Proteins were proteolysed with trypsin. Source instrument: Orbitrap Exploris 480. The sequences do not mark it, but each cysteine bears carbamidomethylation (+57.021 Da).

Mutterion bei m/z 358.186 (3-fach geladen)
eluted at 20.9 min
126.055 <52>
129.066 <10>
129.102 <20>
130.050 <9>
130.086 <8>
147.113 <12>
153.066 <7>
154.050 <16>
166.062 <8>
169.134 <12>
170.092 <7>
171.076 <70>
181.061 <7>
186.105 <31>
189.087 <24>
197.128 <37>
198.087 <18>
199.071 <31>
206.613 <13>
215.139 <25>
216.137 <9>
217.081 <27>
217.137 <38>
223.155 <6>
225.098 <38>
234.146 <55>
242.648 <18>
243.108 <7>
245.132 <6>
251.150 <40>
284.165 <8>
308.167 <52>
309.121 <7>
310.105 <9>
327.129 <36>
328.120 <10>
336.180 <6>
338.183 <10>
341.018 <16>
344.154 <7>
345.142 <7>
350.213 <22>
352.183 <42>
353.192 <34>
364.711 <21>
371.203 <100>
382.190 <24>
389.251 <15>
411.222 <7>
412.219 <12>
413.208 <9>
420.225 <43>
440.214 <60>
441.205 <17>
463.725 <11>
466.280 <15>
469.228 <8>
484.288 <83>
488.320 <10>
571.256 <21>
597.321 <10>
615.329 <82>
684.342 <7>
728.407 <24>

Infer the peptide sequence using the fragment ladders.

The neutral mass calculated from the precursor m/z 358.186 and charge 3+ is 1071.536 Da.

y ladder as read from the C-terminus, with water plus a proton (19.018) as the base:
y1 147.113: +128.095 = K
y2 234.146: +87.033 = S
y3 371.203: +137.057 = H
y4 484.288: +113.085 = L/I
y5 615.329: +131.041 = M
y6 728.407: +113.078 = L/I
End of the y ladder to MH+: 344.14 = residues not identified by this step

Partial sequence: [344.14 Da]LMLHSK. Mass does not tell L from I, so L stands for either.

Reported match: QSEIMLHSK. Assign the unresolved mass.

- QSE: calculated 344.133, observed 344.14
The whole peptide comes to 1071.538 Da, against 1071.536 measured.

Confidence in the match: high
Labelled peaks:
mz,ion
371.203,y3
484.288,y4
615.329,y5
440.214,b4-H2O
234.146,y2
308.167,y5 2+
420.225,y7-H2O 2+
352.183,prec-H2O 3+
251.150,internal LH
225.098,internal HS
217.137,internal IM-CO
327.129,b3-H2O
353.192,y3-H2O
186.105,y3 2+
199.071,b2-NH3
217.081,internal SE
189.087,internal SE-CO
382.190,internal MLH
728.407,y6
571.256,b5-H2O
364.711,y6 2+
129.102,y1-H2O
242.648,y4 2+
198.087,b2-H2O
466.280,y4-H2O
147.113,y1
463.725,b8 2+
338.183,internal LHS
597.321,y5-H2O
216.137,y2-H2O
130.086,y1-NH3
345.142,b3
684.342,b6-H2O
245.132,internal IM
223.155,internal LH-CO